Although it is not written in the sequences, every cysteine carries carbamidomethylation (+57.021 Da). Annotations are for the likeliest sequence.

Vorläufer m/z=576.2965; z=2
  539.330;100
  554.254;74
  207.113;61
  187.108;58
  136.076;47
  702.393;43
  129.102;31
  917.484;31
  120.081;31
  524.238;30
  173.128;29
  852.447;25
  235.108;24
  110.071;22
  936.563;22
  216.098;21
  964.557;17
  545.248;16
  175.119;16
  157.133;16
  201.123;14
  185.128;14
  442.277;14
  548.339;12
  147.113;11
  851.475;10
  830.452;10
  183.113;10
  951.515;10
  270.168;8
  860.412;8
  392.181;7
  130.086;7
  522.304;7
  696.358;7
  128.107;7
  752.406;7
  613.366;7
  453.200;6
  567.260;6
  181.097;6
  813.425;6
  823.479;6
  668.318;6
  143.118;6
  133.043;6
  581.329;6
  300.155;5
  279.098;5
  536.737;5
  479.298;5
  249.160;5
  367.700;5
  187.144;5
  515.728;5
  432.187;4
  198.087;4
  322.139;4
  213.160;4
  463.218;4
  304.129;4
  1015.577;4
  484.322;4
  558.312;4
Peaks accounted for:
175.119 y1 +R
442.277 y4 +PLG
539.330 y5 +P
270.168 y5^2
702.393 y6 +Y
830.452 y7 +Q
917.484 y8 +S
235.108 b2 +SF
322.139 b3 +S
522.304 y5-NH3
813.425 y7-NH3
304.129 b3-H2O
432.187 b4-H2O
207.113 a2
198.087 SQ-H2O internal
216.098 SQ internal
120.081 imm(F)
136.076 imm(Y)
Putative IDs:
- SFSQYPPLGR (confident, 99%)
Mods: none
Elemental formula: C53H78N14O15
Bond coverage: 6 of 9
Protein match: Elongation factor 1-alpha 2 (EEF1A2, Q32PH8)
Position in protein: 414-423
Measured neutral mass: 1150.578 Da
Cleavage: one end was not made by the enzyme
Order not shown by the fragments: S1-F2, P7-G9

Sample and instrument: Taxonomy: Bos taurus. Conditions of this sample: material: rod outer segment membranes. Proteolysis: trypsin. Spectra were acquired by HCD fragmentation; the instrument was Orbitrap Exploris 480.